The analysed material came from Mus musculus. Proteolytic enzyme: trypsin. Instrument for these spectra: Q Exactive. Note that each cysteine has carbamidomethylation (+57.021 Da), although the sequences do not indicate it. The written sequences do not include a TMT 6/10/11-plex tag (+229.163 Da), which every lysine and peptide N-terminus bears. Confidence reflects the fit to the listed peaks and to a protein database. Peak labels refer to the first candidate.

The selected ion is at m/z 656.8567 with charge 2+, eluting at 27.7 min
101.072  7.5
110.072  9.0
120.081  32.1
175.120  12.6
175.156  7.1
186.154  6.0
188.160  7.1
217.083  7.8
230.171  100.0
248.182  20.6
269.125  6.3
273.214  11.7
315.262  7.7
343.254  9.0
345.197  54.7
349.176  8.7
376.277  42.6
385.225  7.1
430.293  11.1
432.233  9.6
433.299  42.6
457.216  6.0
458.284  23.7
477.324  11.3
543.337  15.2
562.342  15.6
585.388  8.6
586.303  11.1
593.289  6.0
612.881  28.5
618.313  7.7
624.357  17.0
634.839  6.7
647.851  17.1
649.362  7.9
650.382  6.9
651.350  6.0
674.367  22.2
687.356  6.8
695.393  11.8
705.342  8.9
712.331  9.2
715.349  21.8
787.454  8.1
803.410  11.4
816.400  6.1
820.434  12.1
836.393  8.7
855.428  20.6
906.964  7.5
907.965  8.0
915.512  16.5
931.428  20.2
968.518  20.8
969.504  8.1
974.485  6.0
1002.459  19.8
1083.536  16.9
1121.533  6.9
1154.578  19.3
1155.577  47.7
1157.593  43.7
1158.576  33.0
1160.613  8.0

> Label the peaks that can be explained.
- y1, 376.28
- y2, 477.32
- y4, 695.39
- y5, 855.43
- y6, 968.52
- b1, 345.20
- b2, 458.28
- b3, 618.31
- b4, 705.34
- b5, 836.39
- a2, 430.29
- precursor-H2O++, 647.85
- intact tag, 230.17

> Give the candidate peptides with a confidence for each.
DICSMTK
Probability: 0.99
Other possibilities: none in contention

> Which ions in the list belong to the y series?
y1, y2, y4, y5 and y6.